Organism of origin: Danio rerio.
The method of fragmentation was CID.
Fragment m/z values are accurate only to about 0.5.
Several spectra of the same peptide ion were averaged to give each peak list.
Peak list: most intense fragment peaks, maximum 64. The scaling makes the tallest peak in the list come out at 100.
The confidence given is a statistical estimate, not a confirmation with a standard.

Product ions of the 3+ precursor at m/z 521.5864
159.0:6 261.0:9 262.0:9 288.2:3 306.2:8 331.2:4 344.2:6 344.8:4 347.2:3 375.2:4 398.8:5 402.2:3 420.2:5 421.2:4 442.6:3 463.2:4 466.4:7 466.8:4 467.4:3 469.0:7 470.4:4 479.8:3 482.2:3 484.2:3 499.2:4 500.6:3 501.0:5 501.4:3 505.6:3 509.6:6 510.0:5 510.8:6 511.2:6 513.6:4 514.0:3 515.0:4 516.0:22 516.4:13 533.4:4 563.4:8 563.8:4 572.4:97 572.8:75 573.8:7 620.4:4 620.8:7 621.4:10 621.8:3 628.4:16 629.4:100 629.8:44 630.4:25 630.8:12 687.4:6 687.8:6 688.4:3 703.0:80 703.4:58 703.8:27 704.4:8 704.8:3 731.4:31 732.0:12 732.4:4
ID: TGFNPDEDAAELRK 0.99
Chemical formula: C66H103N19O25 | Cleavages seen: 5 of 13 | Stretches of unproven order: P5-D8, A9-K14
Peak identities: y6 687.4 | y10 2+ 572.4 | y11 2+ 629.4 | y12 2+ 703.0 | y13 2+ 731.4 | b2 159.0 | b3 306.2 | b4 420.2 | p-H2O 3+ 516.0